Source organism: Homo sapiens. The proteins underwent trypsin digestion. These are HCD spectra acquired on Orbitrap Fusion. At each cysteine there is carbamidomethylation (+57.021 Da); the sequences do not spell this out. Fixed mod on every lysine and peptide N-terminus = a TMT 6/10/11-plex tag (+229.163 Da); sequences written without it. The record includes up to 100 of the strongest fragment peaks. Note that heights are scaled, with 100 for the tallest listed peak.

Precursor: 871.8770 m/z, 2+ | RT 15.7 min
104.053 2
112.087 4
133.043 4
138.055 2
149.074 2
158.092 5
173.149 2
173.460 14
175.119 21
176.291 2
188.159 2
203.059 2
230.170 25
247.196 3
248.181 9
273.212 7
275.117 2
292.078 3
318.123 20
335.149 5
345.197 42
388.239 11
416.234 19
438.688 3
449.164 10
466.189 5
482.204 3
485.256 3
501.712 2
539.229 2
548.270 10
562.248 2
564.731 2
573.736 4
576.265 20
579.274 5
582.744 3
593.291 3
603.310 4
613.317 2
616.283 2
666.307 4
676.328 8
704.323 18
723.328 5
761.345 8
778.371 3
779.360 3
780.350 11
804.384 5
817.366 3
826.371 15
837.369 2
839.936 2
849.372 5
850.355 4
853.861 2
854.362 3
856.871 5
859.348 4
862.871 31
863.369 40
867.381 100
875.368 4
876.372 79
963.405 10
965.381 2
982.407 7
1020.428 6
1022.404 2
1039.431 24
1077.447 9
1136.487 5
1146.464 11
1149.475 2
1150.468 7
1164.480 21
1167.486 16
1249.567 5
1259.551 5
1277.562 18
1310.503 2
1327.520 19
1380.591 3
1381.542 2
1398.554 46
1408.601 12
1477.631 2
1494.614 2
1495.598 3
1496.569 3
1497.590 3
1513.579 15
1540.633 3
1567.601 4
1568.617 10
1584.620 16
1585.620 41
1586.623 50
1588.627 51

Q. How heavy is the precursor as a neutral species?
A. From (m/z − 1.00728) × 2 we get 1741.739 Da.

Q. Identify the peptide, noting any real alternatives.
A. DACQGDSGGSLMCR
Assignment confidence: 0.99
Other contenders: none in contention

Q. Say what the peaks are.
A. 867.381 is y8 | 876.372 is b6 | 1398.554 is y13 | 345.197 is b1 | 863.369 is prec-NH3^2 | 862.871 is prec-H2O^2 | 230.170 is intact tag | 1039.431 is y10 | 1164.480 is b10 | 175.119 is y1 | 576.265 is b3 | 318.123 is y2-NH3 | 416.234 is b2 | 1327.520 is y12 | 704.323 is b4 | 1277.562 is b11 | 1167.486 is y11 | 1408.601 is b12 | 780.350 is y7 | 1146.464 is b10-H2O | 388.239 is a2 | 449.164 is y3-NH3 | 963.405 is b7 | 548.270 is a3 | 1077.447 is b9 | 761.345 is b5 | 676.328 is a4 | 1150.468 is y11-NH3 | 982.407 is y9 | 1020.428 is b8 | 723.328 is y6 | 466.189 is y3 | 1259.551 is b11-H2O | 1136.487 is a10 | 1249.567 is a11 | 335.149 is y2 | 849.372 is y8-H2O | 158.092 is y1-NH3 | 579.274 is y4 | 112.087 is R-NH3 immonium | 850.355 is y8-NH3 | 859.348 is b6-NH3 | 133.043 is C(cam) immonium | 666.307 is y5 | 292.078 is internal-MC | 104.053 is M immonium | 1022.404 is y10-NH3 | 965.381 is y9-NH3 | 1310.503 is y12-NH3 | 562.248 is y4-NH3 | 1149.475 is y11-H2O

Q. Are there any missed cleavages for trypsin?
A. It has none.